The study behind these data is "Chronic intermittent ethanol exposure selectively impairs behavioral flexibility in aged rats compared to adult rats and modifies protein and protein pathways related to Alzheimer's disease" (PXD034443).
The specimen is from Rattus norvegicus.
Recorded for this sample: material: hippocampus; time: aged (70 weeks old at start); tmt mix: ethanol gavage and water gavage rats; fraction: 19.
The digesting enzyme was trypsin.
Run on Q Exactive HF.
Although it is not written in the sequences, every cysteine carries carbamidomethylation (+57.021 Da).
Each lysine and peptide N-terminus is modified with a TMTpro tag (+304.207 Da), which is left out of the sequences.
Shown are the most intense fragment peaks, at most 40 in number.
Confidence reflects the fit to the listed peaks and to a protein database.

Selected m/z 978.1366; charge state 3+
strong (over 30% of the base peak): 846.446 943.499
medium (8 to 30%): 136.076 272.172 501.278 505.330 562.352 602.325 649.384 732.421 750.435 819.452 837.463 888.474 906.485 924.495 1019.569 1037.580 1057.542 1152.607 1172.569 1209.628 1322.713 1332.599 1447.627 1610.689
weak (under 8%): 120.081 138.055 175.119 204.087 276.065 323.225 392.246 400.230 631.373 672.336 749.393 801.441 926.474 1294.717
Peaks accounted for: 175.119: y1; 272.172: y2; 400.230: y3; 501.278: y4; 602.325: y5; 749.393: y6; 846.446: y7; 943.499: y8; 1057.542: y9; 1172.569: y10; 1332.599: y11; 1447.627: y12; 1610.689: y13; 392.246: b1; 505.330: b2; 562.352: b3; 649.384: b4; 750.435: b5; 837.463: b6; 924.495: b7; 1037.580: b8; 1152.607: b9; 1209.628: b10; 1322.713: b11; 926.474: y8-NH3; 631.373: b4-H2O; 732.421: b5-H2O; 819.452: b6-H2O; 906.485: b7-H2O; 1019.569: b8-H2O; 1294.717: a11; 276.065: internal-DC; 672.336: internal-PPFTTQ; 120.081: immonium F; 136.076: immonium Y
Rank 1: SIGSTSSIDGLYDCDNPPFTTQPR
Assignment confidence: 0.99
Modifications: only the fixed ones
Chemical formula: C119[13C]7H195N31[15N]2O45S
Calculated monoisotopic mass: 2931.3881 Da
Error: -0.0 ppm
Explained intensity: 94%
Bond coverage: 23 of 23
Neutral mass: 2931.388 Da
Order taken from the database: none